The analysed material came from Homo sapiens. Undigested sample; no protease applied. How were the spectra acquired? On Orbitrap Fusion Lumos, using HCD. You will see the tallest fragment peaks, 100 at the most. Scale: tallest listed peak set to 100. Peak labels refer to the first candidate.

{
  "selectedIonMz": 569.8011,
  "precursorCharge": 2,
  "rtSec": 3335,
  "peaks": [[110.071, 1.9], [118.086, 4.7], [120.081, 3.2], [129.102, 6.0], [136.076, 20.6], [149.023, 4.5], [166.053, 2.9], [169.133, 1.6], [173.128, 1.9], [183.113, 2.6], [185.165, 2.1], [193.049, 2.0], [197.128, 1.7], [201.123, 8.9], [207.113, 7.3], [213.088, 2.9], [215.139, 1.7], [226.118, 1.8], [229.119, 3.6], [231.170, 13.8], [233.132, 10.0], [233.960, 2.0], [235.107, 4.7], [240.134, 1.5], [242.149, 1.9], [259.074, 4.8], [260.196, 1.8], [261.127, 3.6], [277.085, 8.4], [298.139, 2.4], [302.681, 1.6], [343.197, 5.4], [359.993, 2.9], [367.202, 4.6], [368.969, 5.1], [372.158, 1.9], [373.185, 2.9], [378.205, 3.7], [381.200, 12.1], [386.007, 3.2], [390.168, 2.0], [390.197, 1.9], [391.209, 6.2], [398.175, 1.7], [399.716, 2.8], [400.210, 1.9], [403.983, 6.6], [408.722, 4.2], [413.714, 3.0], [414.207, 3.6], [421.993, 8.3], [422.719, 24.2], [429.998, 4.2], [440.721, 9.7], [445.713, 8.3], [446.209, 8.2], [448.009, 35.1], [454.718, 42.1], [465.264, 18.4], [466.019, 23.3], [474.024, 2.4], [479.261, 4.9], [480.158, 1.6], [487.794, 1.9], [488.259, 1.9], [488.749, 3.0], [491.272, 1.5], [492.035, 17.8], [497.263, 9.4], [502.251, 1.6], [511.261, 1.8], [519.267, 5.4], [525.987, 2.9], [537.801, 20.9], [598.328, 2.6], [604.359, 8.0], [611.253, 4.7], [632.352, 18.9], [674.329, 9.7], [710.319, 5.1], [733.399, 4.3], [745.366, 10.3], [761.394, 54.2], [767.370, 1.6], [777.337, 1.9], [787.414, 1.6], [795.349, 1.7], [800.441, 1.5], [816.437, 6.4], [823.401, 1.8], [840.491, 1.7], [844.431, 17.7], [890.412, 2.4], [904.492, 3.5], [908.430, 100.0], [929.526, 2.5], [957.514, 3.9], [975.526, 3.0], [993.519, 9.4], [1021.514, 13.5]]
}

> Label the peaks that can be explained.
y1 at 118.086; immonium Y at 136.076; a2 at 207.113; y2 at 231.170; internal M(+15.99)I-CO at 233.132; b2 at 235.107; internal QL at 242.149; internal EM(+15.99)-H2O at 259.074; internal M(+15.99)I at 261.127; internal EM(+15.99) at 277.085; internal LEM(+15.99)-H2O at 372.158; y3 at 378.205; b6++ at 381.200; internal LEM(+15.99) at 390.168; b3 at 391.209; b7-H2O++ at 445.713; b7-NH3++ at 446.209; b7++ at 454.718; y8-H2O++ at 479.261; a4 at 491.272; b8-H2O++ at 502.251; b8++ at 511.261; b4 at 519.267; p-CH4SO++ at 537.801; a5 at 604.359; b5 at 632.352; a6 at 733.399; b6 at 761.394; y7-CH4SO at 840.491; b7-CH4SO at 844.431; b7-H2O at 890.412; y7 at 904.492; b7 at 908.430; y8-H2O at 957.514; y8 at 975.526; a8 at 993.519; b8 at 1021.514

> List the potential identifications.
YARQLEM(+15.99)IV
Estimated confidence: 99%

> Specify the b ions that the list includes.
b2, b3, b4, b5, b6, b7 and b8.